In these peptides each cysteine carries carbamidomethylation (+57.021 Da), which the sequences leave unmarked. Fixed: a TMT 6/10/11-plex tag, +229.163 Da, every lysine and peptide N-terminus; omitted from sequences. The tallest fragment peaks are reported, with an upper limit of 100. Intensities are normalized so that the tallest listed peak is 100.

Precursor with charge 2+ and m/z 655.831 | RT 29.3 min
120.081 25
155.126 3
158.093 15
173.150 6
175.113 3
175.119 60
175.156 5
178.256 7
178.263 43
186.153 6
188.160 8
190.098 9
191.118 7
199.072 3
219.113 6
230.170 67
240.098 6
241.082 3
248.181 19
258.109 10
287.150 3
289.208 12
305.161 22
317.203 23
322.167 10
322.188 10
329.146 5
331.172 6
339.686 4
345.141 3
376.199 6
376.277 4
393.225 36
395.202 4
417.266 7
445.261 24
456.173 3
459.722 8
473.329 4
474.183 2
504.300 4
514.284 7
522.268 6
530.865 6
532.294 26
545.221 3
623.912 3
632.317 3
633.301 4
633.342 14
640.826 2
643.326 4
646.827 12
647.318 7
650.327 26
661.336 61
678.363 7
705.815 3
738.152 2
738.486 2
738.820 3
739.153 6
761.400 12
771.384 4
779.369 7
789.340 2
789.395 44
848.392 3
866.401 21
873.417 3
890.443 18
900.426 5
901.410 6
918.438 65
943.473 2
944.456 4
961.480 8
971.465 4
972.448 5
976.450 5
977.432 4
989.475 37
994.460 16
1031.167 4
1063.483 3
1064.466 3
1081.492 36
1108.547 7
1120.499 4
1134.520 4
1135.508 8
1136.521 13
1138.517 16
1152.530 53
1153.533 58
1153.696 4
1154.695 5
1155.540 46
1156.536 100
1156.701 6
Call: SQSEQEAFR
Est. probability: 0.99
Other candidates: none
Elemental formula: C52[13C]4H88N15[15N]O20; Intensity explained: 58%; Bonds covered: 8 of 8; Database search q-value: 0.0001; Protein match: Homer protein homolog 1 (Homer1, A0A8C2M1Z8); Taxon: Cricetulus griseus; Observed mass: 1309.647 Da
Labelled peaks: 230.170 intact tag | 918.438 b(6) | 661.336 b(4) | 175.119 y(1) | 789.395 b(5) | 989.475 b(7) | 393.225 y(3) | 532.294 b(3) | 650.327 y(5) | 120.081 Imm-F | 445.261 b(2) | 317.203 b(1) | 305.161 y(2)-NH3 | 866.401 y(7) | 890.443 a(6) | 994.460 y(8) | 158.093 y(1)-NH3 | 633.342 a(4) | 761.400 a(5) | 646.827 precursor-H2O²⁺ | 289.208 a(1) | 258.109 internal EQ | 322.188 y(2) | 961.480 a(7) | 191.118 internal AF-CO | 779.369 y(6) | 417.266 a(2) | 647.318 precursor-NH3²⁺ | 514.284 b(3)-H2O | 522.268 y(4) | 376.199 y(3)-NH3 | 219.113 internal AF | 901.410 b(6)-NH3 | 240.098 internal EQ-H2O | 972.448 b(7)-NH3 | 329.146 internal QEA | 976.450 y(8)-H2O | 900.426 b(6)-H2O | 504.300 a(3) | 977.432 y(8)-NH3 | 643.326 b(4)-H2O | 771.384 b(5)-H2O | 971.465 b(7)-H2O | 633.301 y(5)-NH3 | 345.141 internal QSE | 848.392 y(7)-H2O | 632.317 y(5)-H2O | 474.183 internal SEQE

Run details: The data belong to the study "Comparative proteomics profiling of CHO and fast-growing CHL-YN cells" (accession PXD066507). Sample source (organism): Cricetulus griseus. The sample: tmt channels: CHO-K1-IgG cells, CHL-YN-IgG cells, lung tissue (triplicates); fraction: 24. Proteins were digested with trypsin. Instrument: Orbitrap Fusion Lumos; fragmentation: HCD.